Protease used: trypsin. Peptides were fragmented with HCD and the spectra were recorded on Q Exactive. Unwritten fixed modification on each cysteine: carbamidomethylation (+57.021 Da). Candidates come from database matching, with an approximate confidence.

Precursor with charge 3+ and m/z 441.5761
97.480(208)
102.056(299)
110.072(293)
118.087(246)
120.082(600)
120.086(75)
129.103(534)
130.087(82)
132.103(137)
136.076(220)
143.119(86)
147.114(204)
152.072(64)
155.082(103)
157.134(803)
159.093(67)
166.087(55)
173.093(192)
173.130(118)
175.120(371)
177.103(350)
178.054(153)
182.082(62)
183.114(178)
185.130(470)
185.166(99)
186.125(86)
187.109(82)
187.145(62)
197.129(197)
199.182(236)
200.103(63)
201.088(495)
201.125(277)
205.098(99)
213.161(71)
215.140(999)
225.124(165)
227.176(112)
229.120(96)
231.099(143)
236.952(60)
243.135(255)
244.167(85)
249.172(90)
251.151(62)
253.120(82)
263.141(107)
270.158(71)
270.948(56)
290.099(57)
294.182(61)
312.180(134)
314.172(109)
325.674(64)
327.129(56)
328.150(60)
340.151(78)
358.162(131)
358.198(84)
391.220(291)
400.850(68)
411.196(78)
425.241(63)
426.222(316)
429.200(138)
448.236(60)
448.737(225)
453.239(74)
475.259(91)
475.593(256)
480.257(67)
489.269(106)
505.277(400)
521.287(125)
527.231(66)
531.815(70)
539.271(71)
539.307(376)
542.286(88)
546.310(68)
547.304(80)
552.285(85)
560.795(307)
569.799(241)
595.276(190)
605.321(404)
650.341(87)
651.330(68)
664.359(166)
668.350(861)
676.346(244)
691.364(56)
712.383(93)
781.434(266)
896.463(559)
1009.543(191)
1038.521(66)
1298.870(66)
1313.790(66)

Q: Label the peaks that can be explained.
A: 175.120 y1 +R, 312.180 y2 +H, 426.222 y3 +N, 539.307 y4 +L, 270.158 y4++, 668.350 y5 +E, 781.434 y6 +I, 391.220 y6++, 896.463 y7 +D, 448.737 y7++, 1009.543 y8 +L, 505.277 y8++, 569.799 y9++ +E, 605.321 y10++ +A, 185.130 b2 +LA, 314.172 b3 +E, 542.286 b5 +LD, 650.341 y5-H2O, 651.330 y5-NH3, 325.674 y5-H2O++, 560.795 y9-H2O++, 157.134 a2, 340.151 internal-ELD-H2O, 358.162 internal-ELD, 429.200 internal-AELD, 102.056 imm E, 110.072 imm H

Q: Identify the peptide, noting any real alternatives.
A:
#1 LAELDIELNHR: confident, 99%

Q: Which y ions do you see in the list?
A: y1, y2, y3, y4, y5, y6, y7, y8, y9 and y10.

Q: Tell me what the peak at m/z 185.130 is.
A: You are looking at b2 at m/z 185.130, which corresponds to the first 2 residues (LA), charge 1+.

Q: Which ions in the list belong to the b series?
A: b2, b3 and b5.